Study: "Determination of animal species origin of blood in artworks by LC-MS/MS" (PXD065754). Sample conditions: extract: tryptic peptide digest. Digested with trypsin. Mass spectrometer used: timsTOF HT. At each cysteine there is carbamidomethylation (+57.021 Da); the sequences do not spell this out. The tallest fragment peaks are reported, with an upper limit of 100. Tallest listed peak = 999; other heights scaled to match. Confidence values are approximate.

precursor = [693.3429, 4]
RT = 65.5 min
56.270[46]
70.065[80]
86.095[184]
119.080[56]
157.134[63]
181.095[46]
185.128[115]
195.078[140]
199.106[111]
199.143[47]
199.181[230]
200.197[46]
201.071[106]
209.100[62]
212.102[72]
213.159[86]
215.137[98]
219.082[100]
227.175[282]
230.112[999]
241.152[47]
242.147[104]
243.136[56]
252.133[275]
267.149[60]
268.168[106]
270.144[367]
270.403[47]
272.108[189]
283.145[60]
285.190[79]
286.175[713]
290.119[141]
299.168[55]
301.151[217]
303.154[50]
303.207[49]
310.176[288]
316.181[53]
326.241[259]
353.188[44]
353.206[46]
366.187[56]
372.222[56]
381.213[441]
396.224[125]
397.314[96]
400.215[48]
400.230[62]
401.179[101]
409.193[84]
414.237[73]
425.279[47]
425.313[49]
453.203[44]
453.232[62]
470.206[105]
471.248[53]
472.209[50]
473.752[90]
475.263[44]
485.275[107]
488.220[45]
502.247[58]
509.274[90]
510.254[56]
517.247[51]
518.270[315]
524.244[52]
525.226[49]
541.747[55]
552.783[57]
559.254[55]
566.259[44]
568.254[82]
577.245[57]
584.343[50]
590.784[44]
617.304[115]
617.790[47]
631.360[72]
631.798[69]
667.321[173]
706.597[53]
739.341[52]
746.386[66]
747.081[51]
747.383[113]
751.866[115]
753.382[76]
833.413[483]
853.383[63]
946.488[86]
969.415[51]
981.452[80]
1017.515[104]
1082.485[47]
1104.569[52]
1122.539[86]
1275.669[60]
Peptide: ALTQAVAHMDDLPTAMSALSDLHAYK 99%
Calculated mass: 2769.3466 Da
Intensity explained: 48%
Cleavages seen: 15 of 25
Peptide ends: one end was not made by the enzyme
Order not shown by the fragments: A1-L2, A7-L12, P13-M16, Y25-K26
Fragment ions: y2 310.176 | y3 381.213 | y4 518.270 | y5 631.360 | y5 2+ 316.181 | y6 746.386 | y7 833.413 | y8 946.488 | y8 2+ 473.752 | y9 2+ 509.274 | y10 1104.569 | y10 2+ 552.783 | y14 3+ 502.247 | b2 185.128 | b3 286.175 | b4 414.237 | b5 485.275 | b6 584.343 | y18-NH3 2+ 981.452 | b3-H2O 268.168 | b4-H2O 396.224 | b9-H2O 2+ 453.232 | b11-H2O 2+ 568.254 | a2 157.134 | int. AVA 242.147 | int. PTA-H2O 252.133 | int. PTA 270.144 | int. AMS-H2O 272.108 | int. AMS 290.119 | int. QAV 299.168 | int. TQA 301.151 | int. PTAMS 488.220 | int. PTAMSA 559.254 | imm P 70.065 | imm L/I 86.095